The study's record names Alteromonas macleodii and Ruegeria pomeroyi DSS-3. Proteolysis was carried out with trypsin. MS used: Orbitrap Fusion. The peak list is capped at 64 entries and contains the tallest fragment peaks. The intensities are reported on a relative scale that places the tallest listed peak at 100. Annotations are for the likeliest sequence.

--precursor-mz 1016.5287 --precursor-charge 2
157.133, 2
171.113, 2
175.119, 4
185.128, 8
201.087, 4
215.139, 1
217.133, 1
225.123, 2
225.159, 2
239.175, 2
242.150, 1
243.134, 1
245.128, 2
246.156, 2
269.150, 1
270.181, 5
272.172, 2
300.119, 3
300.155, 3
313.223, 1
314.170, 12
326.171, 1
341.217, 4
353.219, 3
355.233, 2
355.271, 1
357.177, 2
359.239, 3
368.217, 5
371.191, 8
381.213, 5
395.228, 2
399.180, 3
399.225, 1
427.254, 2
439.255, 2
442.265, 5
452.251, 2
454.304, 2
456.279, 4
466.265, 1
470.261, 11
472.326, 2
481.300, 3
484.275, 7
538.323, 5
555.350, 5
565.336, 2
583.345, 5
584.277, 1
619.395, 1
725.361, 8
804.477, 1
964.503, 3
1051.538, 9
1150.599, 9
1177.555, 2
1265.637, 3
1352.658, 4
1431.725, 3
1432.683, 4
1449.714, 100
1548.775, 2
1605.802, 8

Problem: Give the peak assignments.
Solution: 175.119 is y1 +R | 246.156 is y2 +A | 359.239 is y3 +L | 472.326 is y4 +I | 619.395 is y5 +F | 804.477 is y7 +AN | 964.503 is y8 +C(+57.02) | 1051.538 is y9 +S | 1150.599 is y10 +V | 1265.637 is y11 +D | 1352.658 is y12 +S | 1449.714 is y13 +P | 725.361 is y13^2 | 1548.775 is y14 +V | 1605.802 is y15 +G | 185.128 is b2 +LA | 314.170 is b3 +E | 427.254 is b4 +L | 484.275 is b5 +G | 583.345 is b6 +V | 1432.683 is y13-17 | 466.265 is b5-18 | 565.336 is b6-18 | 157.133 is a2 | 456.279 is a5 | 555.350 is a6 | 171.113 is internal LG | 201.087 is internal AE | 215.139 is internal EL-28 | 225.123 is internal EL-18 | 243.134 is internal EL | 270.181 is internal LGV | 300.119 is internal PSD | 300.155 is internal ELG | 371.191 is internal AELG | 399.225 is internal ELGV

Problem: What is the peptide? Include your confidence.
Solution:
- LAELGVPSDVSC(+57.02)ANFILAR (confidence 99%)

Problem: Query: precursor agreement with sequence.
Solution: Expected m/z 1016.5302; deviation -1.5 ppm.

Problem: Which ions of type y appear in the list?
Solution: y1, y2, y3, y4, y5, y7, y8, y9, y10, y11, y12, y13, y14 and y15.

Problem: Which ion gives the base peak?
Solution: m/z 1449.714: y13, the last 13 residues (PSDVSCANFILAR), charge 1+.

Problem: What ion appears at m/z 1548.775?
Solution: mz=1548.775; ion=y14; description=the last 14 residues (VPSDVSCANFILAR), charge 1+